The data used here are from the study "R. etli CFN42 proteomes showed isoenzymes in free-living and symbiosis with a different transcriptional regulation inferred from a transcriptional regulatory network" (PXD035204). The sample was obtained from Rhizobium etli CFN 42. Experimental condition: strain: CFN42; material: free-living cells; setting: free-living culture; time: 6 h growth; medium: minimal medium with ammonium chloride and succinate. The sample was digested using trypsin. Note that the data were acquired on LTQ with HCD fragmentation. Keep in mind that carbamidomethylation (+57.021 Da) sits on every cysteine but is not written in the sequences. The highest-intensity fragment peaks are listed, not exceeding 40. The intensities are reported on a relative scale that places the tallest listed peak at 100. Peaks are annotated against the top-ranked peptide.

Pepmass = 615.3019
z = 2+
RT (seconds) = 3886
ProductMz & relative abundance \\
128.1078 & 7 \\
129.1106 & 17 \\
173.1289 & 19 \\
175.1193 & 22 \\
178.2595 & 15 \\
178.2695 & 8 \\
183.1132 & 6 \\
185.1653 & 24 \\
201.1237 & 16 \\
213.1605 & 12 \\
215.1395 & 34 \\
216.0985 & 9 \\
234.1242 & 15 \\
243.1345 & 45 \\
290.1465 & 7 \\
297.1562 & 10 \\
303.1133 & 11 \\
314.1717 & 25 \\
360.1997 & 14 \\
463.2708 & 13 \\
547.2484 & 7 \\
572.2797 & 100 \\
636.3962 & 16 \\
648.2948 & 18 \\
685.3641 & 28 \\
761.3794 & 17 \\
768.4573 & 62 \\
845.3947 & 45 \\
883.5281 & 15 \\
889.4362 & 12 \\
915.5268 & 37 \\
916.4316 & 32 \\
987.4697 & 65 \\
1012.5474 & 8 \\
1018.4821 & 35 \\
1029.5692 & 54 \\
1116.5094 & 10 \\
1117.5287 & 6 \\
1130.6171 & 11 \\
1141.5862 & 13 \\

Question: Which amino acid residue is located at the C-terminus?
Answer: Arginine, symbol R.

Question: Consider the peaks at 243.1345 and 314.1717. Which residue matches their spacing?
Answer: Observed 71.0372, residue mass 71.0371, matched to alanine (A).

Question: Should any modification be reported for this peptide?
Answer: No.

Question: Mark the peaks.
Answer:
572.28: y5
987.47: y9
243.13: b2
845.39: y7
215.14: a2
916.43: y8
685.36: y6
314.17: b3
175.12: y1
360.20: y3
303.11: AAC internal
1116.51: y10

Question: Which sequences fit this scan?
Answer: IEAACIPDNAR (prob. 99%)

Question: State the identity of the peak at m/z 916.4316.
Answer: The signal at m/z 916.4316 corresponds to y8, namely the last 8 residues (ACIPDNAR), charge 1+.

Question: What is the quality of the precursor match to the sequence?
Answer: Since the calculated m/z is 615.3008, the error works out to +1.8 ppm.

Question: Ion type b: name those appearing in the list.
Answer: b2 and b3.

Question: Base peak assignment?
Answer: That's y5 at m/z 572.2797, in other words the last 5 residues (PDNAR), charge 1+.